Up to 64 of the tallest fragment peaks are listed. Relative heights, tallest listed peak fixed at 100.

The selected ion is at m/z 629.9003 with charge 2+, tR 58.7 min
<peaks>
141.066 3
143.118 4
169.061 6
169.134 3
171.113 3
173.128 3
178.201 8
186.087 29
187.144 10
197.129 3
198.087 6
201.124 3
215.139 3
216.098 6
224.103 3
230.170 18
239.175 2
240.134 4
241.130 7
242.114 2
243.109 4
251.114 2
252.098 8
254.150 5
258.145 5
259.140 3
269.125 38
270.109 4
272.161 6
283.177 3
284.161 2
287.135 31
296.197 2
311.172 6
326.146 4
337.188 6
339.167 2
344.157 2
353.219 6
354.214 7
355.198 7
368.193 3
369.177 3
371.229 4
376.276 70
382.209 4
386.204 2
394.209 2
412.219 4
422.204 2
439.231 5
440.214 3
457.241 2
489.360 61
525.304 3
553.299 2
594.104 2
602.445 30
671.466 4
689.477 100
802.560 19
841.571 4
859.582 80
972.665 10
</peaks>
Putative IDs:
1. ANTIGISLIK(tmt)	very strong, 99%
Modified residues: a TMT 6/10/11-plex tag on K10 | Chemical formula: C54[13C]4H104N13[15N]O16 | Calculated mass: 1257.7859 Da | Precursor error: +0.1 ppm | Intensity explained: 85% | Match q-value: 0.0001 | Protein match: Glycerol-3-phosphate dehydrogenase [NAD(+)], cytoplasmic (Gpd1, P13707) | Residues: 111-120 | Taxon: Mus musculus | Precursor neutral mass: 1257.786 Da
Peak annotations:
<peaks>
141.066 3 unassigned
143.118 4 internal-IG-CO
169.061 6 b2-NH3
169.134 3 unassigned
171.113 3 internal-IG
173.128 3 internal-IS-CO
178.201 8 unassigned
186.087 29 b2
187.144 10 internal-TI-CO
197.129 3 internal-TI-H2O
198.087 6 internal-NT-H2O
201.124 3 internal-IS
215.139 3 internal-TI
216.098 6 internal-NT
224.103 3 unassigned
230.170 18 cleaved tag
239.175 2 unassigned
240.134 4 internal-GIS-H2O
241.130 7 unassigned
242.114 2 unassigned
243.109 4 unassigned
251.114 2 unassigned
252.098 8 unassigned
254.150 5 internal-TIG-H2O
258.145 5 internal-GIS
259.140 3 a3
269.125 38 b3-H2O
270.109 4 b3-NH3
272.161 6 internal-TIG
283.177 3 unassigned
284.161 2 unassigned
287.135 31 b3
296.197 2 unassigned
311.172 6 unassigned
326.146 4 unassigned
337.188 6 unassigned
339.167 2 unassigned
344.157 2 unassigned
353.219 6 unassigned
354.214 7 unassigned
355.198 7 unassigned
368.193 3 unassigned
369.177 3 unassigned
371.229 4 internal-IGIS
376.276 70 y1
382.209 4 b4-H2O
386.204 2 internal-NTIG
394.209 2 unassigned
412.219 4 unassigned
422.204 2 unassigned
439.231 5 b5-H2O
440.214 3 b5-NH3
457.241 2 b5
489.360 61 y2
525.304 3 unassigned
553.299 2 b6-NH3
594.104 2 unassigned
602.445 30 y3
671.466 4 y4-H2O
689.477 100 y4
802.560 19 y5
841.571 4 y6-H2O
859.582 80 y6
972.665 10 y7
</peaks>

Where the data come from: Species of origin: Mus musculus. Experimental condition: run type: fraction series; material: liver; genotype: Hlcs floxed; time: 24 h fasted; tmt mix: eGFP-injected control and iCre-injected Hlcs liver knockout; fraction: 5. Protease: trypsin. Acquired on Orbitrap Fusion Lumos with HCD.